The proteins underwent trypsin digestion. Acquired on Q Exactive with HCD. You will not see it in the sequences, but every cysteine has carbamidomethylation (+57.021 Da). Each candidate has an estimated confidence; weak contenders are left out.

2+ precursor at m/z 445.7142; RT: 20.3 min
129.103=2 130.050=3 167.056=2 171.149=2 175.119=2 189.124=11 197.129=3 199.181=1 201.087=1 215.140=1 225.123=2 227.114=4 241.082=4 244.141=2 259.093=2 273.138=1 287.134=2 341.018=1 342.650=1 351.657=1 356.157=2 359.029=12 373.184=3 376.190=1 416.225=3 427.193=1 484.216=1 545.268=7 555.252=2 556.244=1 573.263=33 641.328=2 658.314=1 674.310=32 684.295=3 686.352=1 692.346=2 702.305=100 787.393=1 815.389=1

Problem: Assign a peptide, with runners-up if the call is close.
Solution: SREAEELG
Chance of being right: 95%
Other possibilities: n/a

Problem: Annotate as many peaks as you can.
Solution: y2 = 189.124, int(EA) = 201.087, b2-NH3 = 227.114, int(EE-H2O) = 241.082, b2 = 244.141, int(EE) = 259.093, b5(2+) = 287.134, b6-H2O(2+) = 342.650, b6(2+) = 351.657, b3-NH3 = 356.157, b3 = 373.184, b4-NH3 = 427.193, a5 = 545.268, b5-H2O = 555.252, b5 = 573.263, a6 = 674.310, b6-H2O = 684.295, b6 = 702.305, a7 = 787.393, b7 = 815.389

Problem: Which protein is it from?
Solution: Gap junction alpha-8 protein (GJA8, P48165), residues 108 to 115.

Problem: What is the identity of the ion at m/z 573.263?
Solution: The signal at m/z 573.263 is annotated b5: the first 5 residues (SREAE), charge 1+.

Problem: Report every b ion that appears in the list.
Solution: b2, b3, b5, b6 and b7.

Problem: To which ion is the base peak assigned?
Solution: The ion b6 accounts for m/z 702.305: the first 6 residues (SREAEE), charge 1+.